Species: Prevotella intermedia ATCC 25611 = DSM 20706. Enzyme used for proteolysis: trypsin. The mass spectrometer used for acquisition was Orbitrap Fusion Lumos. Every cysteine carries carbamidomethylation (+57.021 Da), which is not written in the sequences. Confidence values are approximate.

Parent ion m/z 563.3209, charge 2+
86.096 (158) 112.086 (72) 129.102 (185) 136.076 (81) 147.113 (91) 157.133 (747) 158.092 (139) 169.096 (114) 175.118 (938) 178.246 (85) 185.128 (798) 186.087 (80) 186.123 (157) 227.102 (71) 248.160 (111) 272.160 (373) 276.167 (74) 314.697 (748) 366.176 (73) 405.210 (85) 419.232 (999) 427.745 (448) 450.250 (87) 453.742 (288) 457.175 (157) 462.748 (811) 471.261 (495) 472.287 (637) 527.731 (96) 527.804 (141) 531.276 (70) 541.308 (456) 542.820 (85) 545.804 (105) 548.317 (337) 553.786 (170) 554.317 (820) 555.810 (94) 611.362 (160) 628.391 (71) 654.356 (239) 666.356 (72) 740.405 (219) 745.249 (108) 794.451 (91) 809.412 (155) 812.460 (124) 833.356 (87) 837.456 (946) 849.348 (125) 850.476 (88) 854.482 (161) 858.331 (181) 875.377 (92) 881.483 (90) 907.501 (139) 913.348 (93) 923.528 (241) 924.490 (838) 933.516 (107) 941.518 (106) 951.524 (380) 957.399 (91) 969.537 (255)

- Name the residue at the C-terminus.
  Arginine, R.

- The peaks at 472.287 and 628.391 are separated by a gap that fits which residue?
  The two peaks differ by 156.104; this matches arginine (R), residue mass 156.101.

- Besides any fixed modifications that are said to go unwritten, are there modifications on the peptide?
  No, none.

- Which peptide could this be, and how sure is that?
  ALSPERPVTR
Probability: 99%

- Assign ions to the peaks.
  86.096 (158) [L/I immonium] 112.086 (72) [R-NH3 immonium] 129.102 (185) [unassigned] 136.076 (81) [unassigned] 147.113 (91) [unassigned] 157.133 (747) [a2] 158.092 (139) [y1-NH3] 169.096 (114) [unassigned] 175.118 (938) [y1] 178.246 (85) [unassigned] 185.128 (798) [b2] 186.087 (80) [unassigned] 186.123 (157) [unassigned] 227.102 (71) [int PE] 248.160 (111) [unassigned] 272.160 (373) [b3] 276.167 (74) [y2] 314.697 (748) [y5++] 366.176 (73) [unassigned] 405.210 (85) [unassigned] 419.232 (999) [y7-NH3++] 427.745 (448) [y7++] 450.250 (87) [unassigned] 453.742 (288) [unassigned] 457.175 (157) [unassigned] 462.748 (811) [y8-NH3++] 471.261 (495) [y8++] 472.287 (637) [y4] 527.731 (96) [unassigned] 527.804 (141) [y9++] 531.276 (70) [unassigned] 541.308 (456) [unassigned] 542.820 (85) [unassigned] 545.804 (105) [unassigned] 548.317 (337) [unassigned] 553.786 (170) [unassigned] 554.317 (820) [parent-H2O++] 555.810 (94) [unassigned] 611.362 (160) [y5-NH3] 628.391 (71) [y5] 654.356 (239) [b6] 666.356 (72) [unassigned] 740.405 (219) [y6-NH3] 745.249 (108) [unassigned] 794.451 (91) [unassigned] 809.412 (155) [unassigned] 812.460 (124) [unassigned] 833.356 (87) [unassigned] 837.456 (946) [y7-NH3] 849.348 (125) [unassigned] 850.476 (88) [b8] 854.482 (161) [y7] 858.331 (181) [unassigned] 875.377 (92) [unassigned] 881.483 (90) [unassigned] 907.501 (139) [unassigned] 913.348 (93) [unassigned] 923.528 (241) [a9] 924.490 (838) [y8-NH3] 933.516 (107) [b9-H2O] 941.518 (106) [y8] 951.524 (380) [b9] 957.399 (91) [unassigned] 969.537 (255) [unassigned]

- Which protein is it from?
  Pyruvate:ferredoxin (Flavodoxin) oxidoreductase (nifJ, A0A2M8TLQ2), residues 209 to 218; number of other genes with the same peptide: 2.

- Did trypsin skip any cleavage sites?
  No, none.

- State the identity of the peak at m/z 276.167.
  The peak at m/z 276.167 is assigned to y2, which represents the last 2 residues (TR), charge 1+.

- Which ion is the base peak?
  mz=419.232; ion=y7-NH3++; description=the last 7 residues (PERPVTR), charge 2+ after loss of ammonia